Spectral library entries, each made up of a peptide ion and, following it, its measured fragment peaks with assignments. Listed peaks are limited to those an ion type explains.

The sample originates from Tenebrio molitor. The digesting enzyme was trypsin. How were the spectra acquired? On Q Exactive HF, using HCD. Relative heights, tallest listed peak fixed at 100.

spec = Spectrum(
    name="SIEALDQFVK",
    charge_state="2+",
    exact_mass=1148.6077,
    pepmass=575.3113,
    mz=[120.081, 129.102, 130.086, 147.113, 173.128, 201.123, 330.166, 393.249, 504.284, 636.338, 749.427, 820.454, 949.503],
    intensity=[84, 36, 16, 26, 100, 32, 6, 6, 6, 11, 8, 13, 23],
    assignment=["immonium F", "y1-H2O", "y1-NH3", "y1", "a2", "b2", "b3", "y3", "y4-NH3", "y5", "y6", "y7", "y8"]
)
Certainty: 99%